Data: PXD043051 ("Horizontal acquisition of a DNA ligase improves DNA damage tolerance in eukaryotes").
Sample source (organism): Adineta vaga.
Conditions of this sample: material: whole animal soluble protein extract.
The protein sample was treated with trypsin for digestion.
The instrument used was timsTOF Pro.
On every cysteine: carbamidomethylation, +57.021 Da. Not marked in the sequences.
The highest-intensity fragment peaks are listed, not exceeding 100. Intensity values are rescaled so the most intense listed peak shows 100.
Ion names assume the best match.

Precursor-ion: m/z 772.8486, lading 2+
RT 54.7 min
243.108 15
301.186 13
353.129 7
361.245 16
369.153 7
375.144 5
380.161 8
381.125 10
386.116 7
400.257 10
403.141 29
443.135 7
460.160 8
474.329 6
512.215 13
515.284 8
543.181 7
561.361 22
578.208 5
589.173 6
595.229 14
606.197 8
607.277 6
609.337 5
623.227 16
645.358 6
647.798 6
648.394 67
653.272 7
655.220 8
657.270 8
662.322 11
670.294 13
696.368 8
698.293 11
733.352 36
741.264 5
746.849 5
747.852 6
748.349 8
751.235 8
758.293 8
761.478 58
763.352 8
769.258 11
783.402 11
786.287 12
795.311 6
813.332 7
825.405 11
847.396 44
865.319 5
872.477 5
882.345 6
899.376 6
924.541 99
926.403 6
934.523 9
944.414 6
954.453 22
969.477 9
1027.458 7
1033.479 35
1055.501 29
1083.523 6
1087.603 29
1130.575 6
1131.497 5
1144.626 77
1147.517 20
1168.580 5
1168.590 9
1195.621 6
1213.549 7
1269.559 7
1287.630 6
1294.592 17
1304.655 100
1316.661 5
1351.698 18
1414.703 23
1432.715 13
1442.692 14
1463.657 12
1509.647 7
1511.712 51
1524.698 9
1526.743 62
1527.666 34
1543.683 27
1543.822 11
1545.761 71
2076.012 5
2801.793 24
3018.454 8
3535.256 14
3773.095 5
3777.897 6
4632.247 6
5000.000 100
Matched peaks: 847.396 (y8), 733.352 (y7), 1033.479 (y9), 1147.517 (y10), 1294.592 (y11), 301.186 (y3), 512.215 (b4), 662.322 (y6), 783.402 (y8-CH4SO), 698.293 (b5), 400.257 (y4), 969.477 (y9-CH4SO), 380.161 (b3-H2O), 515.284 (y5), 795.311 (b6-NH3), 647.798 (y11++), 1083.523 (y10-CH4SO)
Rank 1: YSFNWNAM[Oxidation]DVGPK
Confidence in the match: high
Alternative assignments: none found
Elemental formula: C70H97N17O21S; Error: +3.9 ppm; Explained intensity: 15%; Measured neutral mass: 1543.683 Da; Stretches of unproven order: Y1-S2, G11-K13